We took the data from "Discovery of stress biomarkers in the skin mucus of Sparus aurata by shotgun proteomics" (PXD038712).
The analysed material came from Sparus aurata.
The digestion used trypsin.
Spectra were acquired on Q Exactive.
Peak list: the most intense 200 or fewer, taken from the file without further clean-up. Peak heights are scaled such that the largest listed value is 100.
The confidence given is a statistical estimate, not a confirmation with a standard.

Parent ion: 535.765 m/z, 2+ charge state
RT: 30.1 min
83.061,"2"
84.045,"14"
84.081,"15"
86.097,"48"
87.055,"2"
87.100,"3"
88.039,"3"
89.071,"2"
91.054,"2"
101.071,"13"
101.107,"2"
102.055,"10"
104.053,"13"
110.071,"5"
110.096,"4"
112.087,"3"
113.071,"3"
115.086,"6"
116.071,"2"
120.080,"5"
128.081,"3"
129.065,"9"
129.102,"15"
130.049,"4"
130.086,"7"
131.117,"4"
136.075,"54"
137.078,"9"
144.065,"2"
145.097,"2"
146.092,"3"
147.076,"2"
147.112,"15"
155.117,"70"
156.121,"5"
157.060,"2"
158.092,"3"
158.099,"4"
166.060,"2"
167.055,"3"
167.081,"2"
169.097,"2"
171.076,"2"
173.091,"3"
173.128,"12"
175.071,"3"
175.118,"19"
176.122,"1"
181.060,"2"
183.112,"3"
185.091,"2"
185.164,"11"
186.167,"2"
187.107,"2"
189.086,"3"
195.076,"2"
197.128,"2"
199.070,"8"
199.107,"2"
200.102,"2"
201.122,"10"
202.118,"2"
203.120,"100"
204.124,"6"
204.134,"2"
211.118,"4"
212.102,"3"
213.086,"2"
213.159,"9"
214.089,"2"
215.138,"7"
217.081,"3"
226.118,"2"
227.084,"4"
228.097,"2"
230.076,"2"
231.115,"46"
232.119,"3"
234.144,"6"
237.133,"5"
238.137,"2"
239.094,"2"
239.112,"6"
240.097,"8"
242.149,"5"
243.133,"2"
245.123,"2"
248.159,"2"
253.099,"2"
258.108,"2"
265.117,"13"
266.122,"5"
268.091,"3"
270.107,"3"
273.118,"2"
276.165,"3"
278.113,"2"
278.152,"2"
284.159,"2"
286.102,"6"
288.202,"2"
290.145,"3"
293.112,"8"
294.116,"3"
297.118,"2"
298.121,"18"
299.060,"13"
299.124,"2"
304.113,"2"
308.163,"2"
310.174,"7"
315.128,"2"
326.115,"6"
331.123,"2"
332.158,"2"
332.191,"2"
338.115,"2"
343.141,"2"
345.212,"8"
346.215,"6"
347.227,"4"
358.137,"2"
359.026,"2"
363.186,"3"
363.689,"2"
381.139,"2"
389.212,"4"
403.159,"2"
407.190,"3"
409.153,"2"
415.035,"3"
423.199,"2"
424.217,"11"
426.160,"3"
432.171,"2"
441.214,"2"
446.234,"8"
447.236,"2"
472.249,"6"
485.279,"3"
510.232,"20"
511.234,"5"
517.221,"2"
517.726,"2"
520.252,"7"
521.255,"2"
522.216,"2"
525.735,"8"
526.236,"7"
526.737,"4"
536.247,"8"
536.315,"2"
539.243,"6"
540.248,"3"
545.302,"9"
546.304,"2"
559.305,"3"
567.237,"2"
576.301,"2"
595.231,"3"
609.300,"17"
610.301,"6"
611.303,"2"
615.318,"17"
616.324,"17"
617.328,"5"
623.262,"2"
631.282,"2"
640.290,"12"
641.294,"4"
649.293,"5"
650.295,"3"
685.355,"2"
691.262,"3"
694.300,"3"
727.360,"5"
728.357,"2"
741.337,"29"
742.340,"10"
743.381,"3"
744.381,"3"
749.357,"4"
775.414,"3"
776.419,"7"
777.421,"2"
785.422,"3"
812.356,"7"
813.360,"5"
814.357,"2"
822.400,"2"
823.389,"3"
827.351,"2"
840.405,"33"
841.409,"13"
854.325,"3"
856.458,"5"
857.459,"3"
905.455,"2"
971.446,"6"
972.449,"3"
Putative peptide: VMVTTDNYK [99%]
Modifications: none
Elemental formula: C46H75N11O16S
Matched intensity: 35%
Taxon: Sparus aurata
Neutral mass: 1069.515 Da
Stretches of unproven order: none
Assignments: 84.081 [immonium K-NH3] | 87.055 [immonium N] | 88.039 [immonium D] | 101.107 [immonium K] | 104.053 [immonium M] | 129.102 [y1-H2O] | 130.086 [y1-NH3] | 136.075 [immonium Y] | 137.078 [immonium Y isotope] | 147.112 [y1] | 203.120 [a2] | 204.124 [a2 isotope] | 231.115 [b2] | 232.119 [b2 isotope] | 310.174 [y2] | 331.123 [int TDN] | 407.190 [y3-NH3] | 424.217 [y3] | 432.171 [int TTDN] | 522.216 [y4-NH3] | 539.243 [y4] | 540.248 [y4 isotope] | 623.262 [y5-NH3] | 640.290 [y5] | 641.294 [y5 isotope] | 741.337 [y6] | 742.340 [y6 isotope] | 822.400 [y7-H2O] | 840.405 [y7] | 841.409 [y7 isotope] | 971.446 [y8] | 972.449 [y8 isotope]